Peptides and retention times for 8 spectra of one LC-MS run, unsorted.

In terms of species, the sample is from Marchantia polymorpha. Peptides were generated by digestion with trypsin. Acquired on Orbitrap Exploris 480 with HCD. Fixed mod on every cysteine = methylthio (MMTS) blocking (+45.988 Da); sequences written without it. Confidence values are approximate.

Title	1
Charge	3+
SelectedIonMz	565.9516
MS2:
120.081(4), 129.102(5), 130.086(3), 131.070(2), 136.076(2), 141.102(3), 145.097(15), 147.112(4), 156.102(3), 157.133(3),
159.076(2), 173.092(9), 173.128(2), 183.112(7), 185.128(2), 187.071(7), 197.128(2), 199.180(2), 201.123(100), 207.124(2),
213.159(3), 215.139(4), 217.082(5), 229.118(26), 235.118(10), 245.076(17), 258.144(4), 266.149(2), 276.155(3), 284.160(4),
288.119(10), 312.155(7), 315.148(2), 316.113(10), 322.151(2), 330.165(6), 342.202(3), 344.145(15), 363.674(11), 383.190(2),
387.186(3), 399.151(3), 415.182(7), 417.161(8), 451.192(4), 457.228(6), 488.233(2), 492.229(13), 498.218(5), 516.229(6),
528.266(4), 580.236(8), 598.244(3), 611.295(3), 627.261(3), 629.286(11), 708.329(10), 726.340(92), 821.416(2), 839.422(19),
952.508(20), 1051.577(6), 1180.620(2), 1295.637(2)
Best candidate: DLTADEVLIPHSEEK, probability 99%
What each peak is:
- 129.102: y1-H2O
- 130.086: y1-NH3
- 145.097: int. TA-CO
- 147.112: y1
- 159.076: int. AD-CO
- 173.092: int. TA
- 187.071: int. AD
- 197.128: int. LT-H2O
- 201.123: a2
- 207.124: int. PH-CO
- 213.159: int. VL
- 215.139: int. LT
- 217.082: int. SE
- 229.118: b2
- 235.118: int. PH
- 245.076: int. DE
- 258.144: y2-H2O
- 276.155: y2
- 288.119: int. TAD
- 312.155: b3-H2O
- 315.148: y5^2+
- 316.113: int. ADE
- 322.151: int. PHS
- 330.165: b3
- 342.202: int. EVL
- 344.145: int. DEV
- 363.674: y6^2+
- 383.190: b4-H2O
- 387.186: y3-H2O
- 415.182: int. ADEV
- 417.161: int. TADE
- 451.192: int. PHSE
- 457.228: int. DEVL
- 488.233: a5
- 492.229: y4
- 498.218: b5-H2O
- 516.229: b5
- 580.236: int. PHSEE
- 627.261: b6-H2O
- 629.286: y5
- 708.329: y6-H2O
- 726.340: y6
- 821.416: y7-H2O
- 839.422: y7
- 952.508: y8
- 1051.577: y9
- 1180.620: y10
- 1295.637: y11
Elution time: 76.3 minutes

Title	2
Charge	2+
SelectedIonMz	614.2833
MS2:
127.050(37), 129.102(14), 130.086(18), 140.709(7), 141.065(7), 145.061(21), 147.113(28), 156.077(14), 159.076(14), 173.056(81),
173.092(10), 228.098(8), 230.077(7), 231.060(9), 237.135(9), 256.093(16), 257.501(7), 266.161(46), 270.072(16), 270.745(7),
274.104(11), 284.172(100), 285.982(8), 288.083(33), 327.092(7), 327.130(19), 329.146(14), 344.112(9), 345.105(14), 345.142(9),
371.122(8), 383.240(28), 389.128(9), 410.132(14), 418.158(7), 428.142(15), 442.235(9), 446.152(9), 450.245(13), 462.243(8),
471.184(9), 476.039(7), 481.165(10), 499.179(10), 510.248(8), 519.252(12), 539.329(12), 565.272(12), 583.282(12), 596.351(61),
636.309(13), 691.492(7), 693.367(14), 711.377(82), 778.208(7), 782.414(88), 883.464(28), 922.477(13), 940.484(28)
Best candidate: GDDGTADGGVVHK, probability 99%
What each peak is:
- 129.102: y1-H2O
- 130.086: y1-NH3
- 141.065: int. GT-H2O
- 145.061: a2
- 147.113: y1
- 159.076: int. GT
- 173.056: b2
- 173.092: int. TA
- 230.077: int. DGG
- 231.060: int. DD
- 237.135: int. VH
- 256.093: int. DGT-H2O
- 266.161: y2-H2O
- 270.072: b3-H2O
- 274.104: int. DGT
- 284.172: y2
- 288.083: b3
- 327.092: b4-H2O
- 329.146: int. DGGV
- 345.105: b4
- 345.142: int. DGTA
- 383.240: y3
- 389.128: int. DDGT
- 418.158: a5
- 428.142: b5-H2O
- 442.235: y9^2+
- 446.152: b5
- 499.179: b6-H2O
- 519.252: y11-H2O^2+
- 539.329: y5
- 596.351: y6
- 693.367: y7-H2O
- 711.377: y7
- 782.414: y8
- 883.464: y9
- 922.477: y10-H2O
- 940.484: y10
Elution time: 19.0 minutes

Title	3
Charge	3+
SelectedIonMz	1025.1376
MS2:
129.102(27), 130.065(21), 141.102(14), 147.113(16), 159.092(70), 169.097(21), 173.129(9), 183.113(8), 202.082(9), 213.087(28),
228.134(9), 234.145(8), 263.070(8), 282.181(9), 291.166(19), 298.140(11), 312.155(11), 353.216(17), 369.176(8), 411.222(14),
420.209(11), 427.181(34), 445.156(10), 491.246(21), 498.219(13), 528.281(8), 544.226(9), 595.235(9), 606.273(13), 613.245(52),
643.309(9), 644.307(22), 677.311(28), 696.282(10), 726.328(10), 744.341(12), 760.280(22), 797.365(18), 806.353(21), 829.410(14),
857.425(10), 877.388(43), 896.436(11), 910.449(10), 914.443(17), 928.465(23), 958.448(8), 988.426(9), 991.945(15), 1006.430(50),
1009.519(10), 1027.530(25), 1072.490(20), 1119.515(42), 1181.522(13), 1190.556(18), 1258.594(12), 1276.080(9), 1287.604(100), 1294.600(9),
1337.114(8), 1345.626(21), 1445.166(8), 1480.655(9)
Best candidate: LGLSIDEEAVPDVDADM[Oxidation]PALEAEADAEGSK, probability 99%
What each peak is:
- 129.102: y1-H2O
- 141.102: int. PA-CO
- 147.113: y1
- 169.097: int. PA
- 213.087: int. PD
- 234.145: y2
- 263.070: int. DM[Oxidation]
- 282.181: int. PAL
- 291.166: y3
- 312.155: int. VPD
- 353.216: b4-H2O
- 411.222: int. VPDV
- 420.209: y4
- 427.181: int. PDVD
- 445.156: int. DEEA
- 491.246: y5
- 498.219: int. PDVDA
- 606.273: y6
- 613.245: int. PDVDAD
- 644.307: y13^2+
- 677.311: y7
- 806.353: y8
- 857.425: b8
- 877.388: y9
- 910.449: b9-H2O
- 928.465: b9
- 988.426: y10-H2O
- 1006.430: y10
- 1009.519: b10-H2O
- 1027.530: b10
- 1119.515: y11
- 1190.556: y12
- 1287.604: y13
- 1480.655: y29^2+
Elution time: 106.1 minutes

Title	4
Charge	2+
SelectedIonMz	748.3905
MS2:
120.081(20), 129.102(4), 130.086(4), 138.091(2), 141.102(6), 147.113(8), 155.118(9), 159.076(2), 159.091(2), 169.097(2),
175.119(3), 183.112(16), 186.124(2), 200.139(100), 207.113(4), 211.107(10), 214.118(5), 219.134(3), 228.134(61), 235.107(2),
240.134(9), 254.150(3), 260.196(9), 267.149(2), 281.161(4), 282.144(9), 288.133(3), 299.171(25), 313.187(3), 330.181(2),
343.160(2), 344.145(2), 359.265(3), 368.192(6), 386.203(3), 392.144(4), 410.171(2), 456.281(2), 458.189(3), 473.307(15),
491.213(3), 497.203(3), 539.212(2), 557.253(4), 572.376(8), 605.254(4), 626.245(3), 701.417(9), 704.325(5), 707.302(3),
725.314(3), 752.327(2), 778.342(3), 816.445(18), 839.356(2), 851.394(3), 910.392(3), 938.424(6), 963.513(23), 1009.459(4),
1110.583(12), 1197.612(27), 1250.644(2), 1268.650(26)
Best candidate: NLASFFDEVNVIK, probability 99%
What each peak is:
- 120.081: immonium F
- 129.102: y1-H2O
- 130.086: y1-NH3
- 147.113: y1
- 159.076: int. AS
- 186.124: int. VN-CO
- 200.139: a2
- 207.113: int. SF-CO
- 211.107: b2-NH3
- 214.118: int. VN
- 228.134: b2
- 235.107: int. SF
- 260.196: y2
- 281.161: b3-H2O
- 282.144: b3-NH3
- 299.171: b3
- 313.187: int. VNV
- 343.160: int. EVN
- 344.145: int. DEV
- 359.265: y3
- 368.192: b4-H2O
- 386.203: b4
- 392.144: int. FDE
- 410.171: int. FFD
- 456.281: y4-NH3
- 458.189: int. DEVN
- 473.307: y4
- 491.213: int. FDEV
- 497.203: int. SFFD
- 539.212: int. FFDE
- 572.376: y5
- 701.417: y6
- 778.342: b7-NH3
- 816.445: y7
- 963.513: y8
- 1110.583: y9
- 1197.612: y10
- 1250.644: y11-H2O
- 1268.650: y11
Elution time: 118.9 minutes

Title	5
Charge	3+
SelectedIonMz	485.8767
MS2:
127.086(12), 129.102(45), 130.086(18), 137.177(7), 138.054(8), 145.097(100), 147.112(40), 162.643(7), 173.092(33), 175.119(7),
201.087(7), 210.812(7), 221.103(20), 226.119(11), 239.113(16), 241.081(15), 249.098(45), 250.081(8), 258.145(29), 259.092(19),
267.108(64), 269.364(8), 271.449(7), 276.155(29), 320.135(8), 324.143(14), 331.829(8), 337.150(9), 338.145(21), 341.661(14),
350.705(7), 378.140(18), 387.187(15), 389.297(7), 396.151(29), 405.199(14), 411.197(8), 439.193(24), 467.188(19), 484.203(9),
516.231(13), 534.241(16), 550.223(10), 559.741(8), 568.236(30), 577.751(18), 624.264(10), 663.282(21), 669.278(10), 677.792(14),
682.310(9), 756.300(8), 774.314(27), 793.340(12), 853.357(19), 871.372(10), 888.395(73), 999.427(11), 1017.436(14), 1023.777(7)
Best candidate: TAEHEPQEEEEK, probability 99%
What each peak is:
- 129.102: y1-H2O
- 130.086: y1-NH3
- 145.097: a2
- 147.112: y1
- 173.092: b2
- 201.087: int. AE
- 226.119: int. PQ
- 239.113: int. EH-CO
- 241.081: int. EE-H2O
- 249.098: int. EH-H2O
- 258.145: y2-H2O
- 259.092: int. EE
- 267.108: int. EH
- 276.155: y2
- 320.135: int. AEH-H2O
- 324.143: b6-H2O^2+
- 338.145: int. AEH
- 378.140: int. EHE-H2O
- 387.187: y3-H2O
- 396.151: int. EHE
- 405.199: y3
- 411.197: a4
- 439.193: b4
- 467.188: int. AEHE
- 484.203: int. EPQE
- 516.231: y4-H2O
- 534.241: y4
- 550.223: b5-H2O
- 568.236: b5
- 577.751: y9^2+
- 663.282: y5
- 669.278: y11-NH3^2+
- 677.792: y11^2+
- 774.314: y6-NH3
- 793.340: b7
- 871.372: y7-NH3
- 888.395: y7
- 999.427: y8-H2O
- 1017.436: y8
Elution time: 15.0 minutes

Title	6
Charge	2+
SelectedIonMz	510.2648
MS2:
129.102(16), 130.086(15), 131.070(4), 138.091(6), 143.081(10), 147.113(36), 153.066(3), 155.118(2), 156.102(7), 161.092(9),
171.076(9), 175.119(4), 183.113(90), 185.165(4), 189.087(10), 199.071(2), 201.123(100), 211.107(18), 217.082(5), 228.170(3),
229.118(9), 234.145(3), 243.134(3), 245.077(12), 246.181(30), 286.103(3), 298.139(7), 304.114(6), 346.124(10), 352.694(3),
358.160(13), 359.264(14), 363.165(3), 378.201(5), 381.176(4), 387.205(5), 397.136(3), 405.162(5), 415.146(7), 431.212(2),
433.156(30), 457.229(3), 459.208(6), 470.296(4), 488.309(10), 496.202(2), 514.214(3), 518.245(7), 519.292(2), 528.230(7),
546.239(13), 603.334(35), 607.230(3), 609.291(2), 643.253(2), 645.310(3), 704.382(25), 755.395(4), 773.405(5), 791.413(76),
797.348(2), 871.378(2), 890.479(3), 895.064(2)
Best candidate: EVSTDEIVK, probability 99%
What each peak is:
- 129.102: y1-H2O
- 130.086: y1-NH3
- 147.113: y1
- 161.092: int. ST-CO
- 171.076: int. ST-H2O
- 189.087: int. ST
- 199.071: int. TD-H2O
- 201.123: a2
- 211.107: b2-H2O
- 217.082: int. TD
- 228.170: y2-H2O
- 229.118: b2
- 243.134: int. EI
- 245.077: int. DE
- 246.181: y2
- 286.103: int. STD-H2O
- 298.139: b3-H2O
- 304.114: int. STD
- 346.124: int. TDE
- 352.694: y6^2+
- 358.160: int. DEI
- 359.264: y3
- 387.205: y7-H2O^2+
- 433.156: int. STDE
- 457.229: int. DEIV
- 459.208: int. TDEI
- 470.296: y4-H2O
- 488.309: y4
- 514.214: b5-H2O
- 603.334: y5
- 643.253: b6-H2O
- 704.382: y6
- 773.405: y7-H2O
- 791.413: y7
- 890.479: y8
Elution time: 43.3 minutes

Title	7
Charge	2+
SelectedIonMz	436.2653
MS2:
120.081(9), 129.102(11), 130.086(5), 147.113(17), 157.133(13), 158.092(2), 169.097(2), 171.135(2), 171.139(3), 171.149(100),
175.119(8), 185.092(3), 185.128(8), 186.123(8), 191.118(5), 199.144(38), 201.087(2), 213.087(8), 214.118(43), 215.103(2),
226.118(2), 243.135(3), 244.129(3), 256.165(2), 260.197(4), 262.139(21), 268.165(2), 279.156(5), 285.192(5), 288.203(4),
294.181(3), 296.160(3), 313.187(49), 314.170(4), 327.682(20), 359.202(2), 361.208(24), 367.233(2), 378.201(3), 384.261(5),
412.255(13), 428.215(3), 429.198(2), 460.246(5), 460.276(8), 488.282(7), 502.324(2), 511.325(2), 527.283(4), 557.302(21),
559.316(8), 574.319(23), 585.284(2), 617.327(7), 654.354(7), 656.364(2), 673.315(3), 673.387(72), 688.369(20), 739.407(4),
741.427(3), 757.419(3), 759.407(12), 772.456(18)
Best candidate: VVVNVVDK, probability 99%
What each peak is:
- 129.102: y1-H2O
- 130.086: y1-NH3
- 147.113: y1
- 171.149: a2
- 186.123: int. VN-CO
- 199.144: b2
- 214.118: int. VN
- 215.103: int. VD
- 244.129: y2-H2O
- 262.139: y2
- 313.187: int. VVN
- 314.170: int. VVD
- 361.208: y3
- 384.261: a4
- 412.255: b4
- 428.215: int. NVVD
- 460.276: y4
- 511.325: b5
- 574.319: y5
- 656.364: y6-NH3
- 673.387: y6
- 772.456: y7
Elution time: 40.7 minutes

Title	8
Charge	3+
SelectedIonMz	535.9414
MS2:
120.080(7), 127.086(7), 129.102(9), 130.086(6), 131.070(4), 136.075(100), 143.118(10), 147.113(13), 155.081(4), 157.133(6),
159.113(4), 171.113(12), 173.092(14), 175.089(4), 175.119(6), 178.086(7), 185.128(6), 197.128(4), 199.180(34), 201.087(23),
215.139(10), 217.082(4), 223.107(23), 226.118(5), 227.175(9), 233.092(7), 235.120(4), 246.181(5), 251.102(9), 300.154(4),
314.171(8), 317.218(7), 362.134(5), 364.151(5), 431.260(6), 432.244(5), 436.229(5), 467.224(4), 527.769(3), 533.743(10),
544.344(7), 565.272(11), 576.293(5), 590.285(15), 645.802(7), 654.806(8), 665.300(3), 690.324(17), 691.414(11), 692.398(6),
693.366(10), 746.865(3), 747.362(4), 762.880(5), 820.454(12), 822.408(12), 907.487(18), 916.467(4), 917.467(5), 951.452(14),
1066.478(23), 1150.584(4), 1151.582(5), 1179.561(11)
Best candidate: LLAELDEEKENFR, probability 99%
What each peak is:
- 120.080: immonium F
- 175.119: y1
- 199.180: a2
- 227.175: b2
- 314.171: int. LAE
- 436.229: y3
- 467.224: y7-H2O^2+
- 533.743: y8^2+
- 565.272: y4
- 590.285: y9^2+
- 645.802: y10-H2O^2+
- 654.806: y10^2+
- 690.324: y11^2+
- 693.366: y5
- 746.865: y12^2+
- 747.362: y12^2+ M+1
- 822.408: y6
- 951.452: y7
- 1066.478: y8
- 1179.561: y9
Another precursor seems to contribute: YSEFLNAVK (2+), giving y1 147.113, y2 246.181, b2 251.102, y3 317.218, y4 431.260, y5 544.344, y6 691.414, y7 820.454, y8 907.487
Elution time: 68.2 minutes